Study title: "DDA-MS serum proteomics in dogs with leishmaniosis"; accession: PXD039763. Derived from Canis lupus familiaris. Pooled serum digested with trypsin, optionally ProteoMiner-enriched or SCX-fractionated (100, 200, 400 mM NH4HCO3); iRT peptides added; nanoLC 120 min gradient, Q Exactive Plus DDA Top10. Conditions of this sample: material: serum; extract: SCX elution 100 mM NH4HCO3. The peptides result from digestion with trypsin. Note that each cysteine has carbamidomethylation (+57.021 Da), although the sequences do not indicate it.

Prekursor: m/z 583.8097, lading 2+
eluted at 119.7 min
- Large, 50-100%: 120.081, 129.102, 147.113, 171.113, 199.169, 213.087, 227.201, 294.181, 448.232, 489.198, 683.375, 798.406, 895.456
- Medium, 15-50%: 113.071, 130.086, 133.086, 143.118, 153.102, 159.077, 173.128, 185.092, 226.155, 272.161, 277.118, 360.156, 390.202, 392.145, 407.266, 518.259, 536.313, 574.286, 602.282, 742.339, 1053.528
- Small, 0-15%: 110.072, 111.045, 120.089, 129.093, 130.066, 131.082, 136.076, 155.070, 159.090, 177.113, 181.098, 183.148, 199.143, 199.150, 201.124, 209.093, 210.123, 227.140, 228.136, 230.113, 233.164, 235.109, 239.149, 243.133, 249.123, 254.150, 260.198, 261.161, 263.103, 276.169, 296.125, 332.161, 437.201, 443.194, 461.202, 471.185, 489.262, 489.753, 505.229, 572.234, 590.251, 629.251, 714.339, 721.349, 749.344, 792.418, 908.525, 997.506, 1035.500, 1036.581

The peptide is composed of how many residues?
10 amino acid residues.

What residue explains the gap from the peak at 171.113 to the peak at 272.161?
The peaks are 101.048 apart, matching threonine (T) with residue mass 101.048.

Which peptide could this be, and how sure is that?
1. LGTPDFELFK: 0.99

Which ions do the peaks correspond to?
y1 147.113
y2 294.181
y3 407.266
y4 536.313
y5 683.375
y6 798.406
y7 895.456
y7(2+) 448.232
y9 1053.528
b2 171.113
b3 272.161
y1-18 129.102
y1-17 130.086
y2-18 276.169
y8-18(2+) 489.753
y9-18(2+) 518.259
b2-18 153.102
b3-18 254.150
b7-18 742.339
a2 143.118
internal GT-28 131.082
internal GT 159.077
internal PD-28 185.092
internal PD 213.087
internal LF-28 233.164
internal DF-28 235.109
internal EL 243.133
internal FE-28 249.123
internal LF 261.161
internal DF 263.103
internal FE 277.118
internal PDF 360.156
internal FEL 390.202
internal DFE 392.145
internal TPDF 461.202
internal PDFE 489.198
internal DFEL 505.229
internal PDFEL 602.282
immonium F 120.081

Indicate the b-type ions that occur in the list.
b2 and b3.

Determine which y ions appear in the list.
y1, y2, y3, y4, y5, y6, y7 and y9.

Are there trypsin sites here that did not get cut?
No.

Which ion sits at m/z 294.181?
Peak m/z 294.181 -> y2: the last 2 residues (FK), charge 1+.